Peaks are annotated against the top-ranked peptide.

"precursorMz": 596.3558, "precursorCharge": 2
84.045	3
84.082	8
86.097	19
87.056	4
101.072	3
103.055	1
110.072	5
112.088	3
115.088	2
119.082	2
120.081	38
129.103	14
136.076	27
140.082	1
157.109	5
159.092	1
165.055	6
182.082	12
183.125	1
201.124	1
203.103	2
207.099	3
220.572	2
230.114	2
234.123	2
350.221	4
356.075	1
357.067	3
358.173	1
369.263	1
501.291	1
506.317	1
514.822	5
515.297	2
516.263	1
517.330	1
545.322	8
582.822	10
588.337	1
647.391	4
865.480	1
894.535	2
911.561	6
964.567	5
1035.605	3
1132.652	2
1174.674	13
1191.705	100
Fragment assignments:
m/z 182.08: y1 +Y
m/z 647.39: y5
m/z 964.57: y8 +FGI
m/z 1035.61: y9 +A
m/z 545.32: b5
m/z 911.56: b8 +PIR
m/z 894.54: b8-NH3
m/z 517.33: a5
m/z 1191.71: parent
m/z 369.26: int. IRV
m/z 86.10: L/I immonium
m/z 112.09: R-NH3 immonium
m/z 120.08: F immonium
m/z 136.08: Y immonium
Best hit: RAFGIPIRVY - confident
Modified residues: none
Elemental formula: C57H90N16O12
Theoretical neutral mass: 1190.6924 Da
Matched intensity: 67%
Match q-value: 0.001
Residues the ladder does not order: F3-I5, P6-R8

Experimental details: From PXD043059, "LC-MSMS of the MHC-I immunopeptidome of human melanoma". The biological material was derived from Homo sapiens. Recorded for this sample: extract: MHC class I immunoprecipitated peptides. The workflow contained no protease digestion step. What were the spectra measured on? orbitrap.